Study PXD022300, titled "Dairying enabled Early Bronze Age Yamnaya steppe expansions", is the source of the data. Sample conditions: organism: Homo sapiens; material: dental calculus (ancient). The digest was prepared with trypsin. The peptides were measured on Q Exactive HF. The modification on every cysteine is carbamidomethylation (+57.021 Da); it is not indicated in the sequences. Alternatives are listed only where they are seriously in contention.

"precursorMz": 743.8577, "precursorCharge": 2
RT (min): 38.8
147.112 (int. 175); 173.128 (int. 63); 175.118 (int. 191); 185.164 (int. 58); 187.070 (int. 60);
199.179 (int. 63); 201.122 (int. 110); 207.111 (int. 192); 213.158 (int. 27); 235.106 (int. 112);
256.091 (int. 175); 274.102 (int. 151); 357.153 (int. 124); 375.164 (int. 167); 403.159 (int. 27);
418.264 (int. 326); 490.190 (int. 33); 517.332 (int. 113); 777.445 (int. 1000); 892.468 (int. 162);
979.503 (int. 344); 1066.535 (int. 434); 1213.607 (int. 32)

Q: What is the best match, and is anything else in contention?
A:
#1 EGSFSSDPYVGTLK (99%)

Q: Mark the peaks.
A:
147.112  y1
187.070  b2
207.111  int. SF-CO
235.106  int. SF
256.091  b3-H2O
274.102  b3
403.159  b4-H2O
418.264  y4
490.190  b5-H2O
517.332  y5
777.445  y7
892.468  y8
979.503  y9
1066.535  y10
1213.607  y11

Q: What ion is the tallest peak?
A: The peak at m/z 777.445 belongs to y7, i.e. the last 7 residues (PYVGTLK), charge 1+.

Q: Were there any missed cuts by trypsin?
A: None present.

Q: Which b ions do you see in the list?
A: b2 and b3.

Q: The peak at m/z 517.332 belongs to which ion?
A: m/z 517.332 is identified as y5, representing the last 5 residues (VGTLK), charge 1+.